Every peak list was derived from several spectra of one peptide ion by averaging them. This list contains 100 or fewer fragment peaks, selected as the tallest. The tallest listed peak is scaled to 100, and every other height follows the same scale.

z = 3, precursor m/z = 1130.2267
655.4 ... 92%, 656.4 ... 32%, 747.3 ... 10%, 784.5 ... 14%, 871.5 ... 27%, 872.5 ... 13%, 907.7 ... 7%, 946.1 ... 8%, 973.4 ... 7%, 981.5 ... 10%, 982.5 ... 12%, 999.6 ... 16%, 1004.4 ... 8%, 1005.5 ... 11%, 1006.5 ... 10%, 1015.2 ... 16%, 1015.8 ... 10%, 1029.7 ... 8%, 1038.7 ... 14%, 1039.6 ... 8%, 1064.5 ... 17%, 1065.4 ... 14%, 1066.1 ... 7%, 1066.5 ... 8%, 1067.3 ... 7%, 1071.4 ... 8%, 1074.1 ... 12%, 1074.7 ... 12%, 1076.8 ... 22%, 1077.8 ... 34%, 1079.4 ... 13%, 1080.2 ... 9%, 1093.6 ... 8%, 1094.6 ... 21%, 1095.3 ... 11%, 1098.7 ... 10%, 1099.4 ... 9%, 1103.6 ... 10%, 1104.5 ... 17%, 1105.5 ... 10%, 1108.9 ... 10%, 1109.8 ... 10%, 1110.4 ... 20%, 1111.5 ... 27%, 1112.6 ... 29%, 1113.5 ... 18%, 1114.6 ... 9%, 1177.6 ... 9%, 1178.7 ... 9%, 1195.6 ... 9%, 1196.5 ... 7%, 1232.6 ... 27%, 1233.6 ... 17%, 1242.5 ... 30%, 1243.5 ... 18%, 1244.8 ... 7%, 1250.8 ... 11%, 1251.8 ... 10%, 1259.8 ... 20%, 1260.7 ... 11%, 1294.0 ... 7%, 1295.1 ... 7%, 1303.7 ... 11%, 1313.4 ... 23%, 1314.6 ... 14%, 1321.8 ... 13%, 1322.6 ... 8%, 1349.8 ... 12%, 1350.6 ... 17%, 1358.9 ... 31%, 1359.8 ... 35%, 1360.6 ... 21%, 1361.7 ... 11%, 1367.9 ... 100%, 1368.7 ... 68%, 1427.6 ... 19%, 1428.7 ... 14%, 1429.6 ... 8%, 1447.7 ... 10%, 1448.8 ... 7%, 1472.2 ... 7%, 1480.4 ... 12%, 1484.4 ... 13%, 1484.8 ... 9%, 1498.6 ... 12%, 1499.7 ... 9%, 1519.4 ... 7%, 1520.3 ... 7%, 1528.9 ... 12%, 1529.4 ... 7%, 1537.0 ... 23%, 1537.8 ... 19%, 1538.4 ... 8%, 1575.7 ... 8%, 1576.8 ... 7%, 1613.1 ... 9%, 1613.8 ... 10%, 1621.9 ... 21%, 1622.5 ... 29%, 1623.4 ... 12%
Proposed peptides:
  KPPVPLDWAEVQSQGEEANADQQSEPQLGLK (confidence 0.99)
Mods: none
Elemental formula: C147H230N40O52
Share of listed intensity explained: 38%
Cleavages seen: 14 of 30
Fragment annotation:
- 655.4: y6
- 656.4: y6 isotope
- 747.3: b7
- 784.5: y7
- 871.5: y8
- 872.5: y8 isotope
- 946.1: b17^2+
- 981.5: b18^2+ or y9-18
- 1004.4: b9
- 1038.7: b19^2+
- 1074.1: b20^2+
- 1079.4: y20^2+
- 1195.6: b22^2+
- 1232.6: b11
- 1233.6: b11 isotope
- 1242.5: y11
- 1243.5: y11 isotope
- 1294.0: b24-18^2+
- 1321.8: y24^2+
- 1367.9: b25^2+
- 1427.6: y13
- 1428.7: y13 isotope
- 1447.7: b13
- 1448.8: b13 isotope
- 1484.4: y27^2+
- 1498.6: y14
- 1499.7: y14 isotope
- 1575.7: b14
- 1576.8: b14 isotope
- 1621.9: b30^2+ or y30-18^2+

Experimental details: Material from Rattus norvegicus was analysed. Fragmentation mode: CID. Fragment m/z values are accurate only to about 0.5.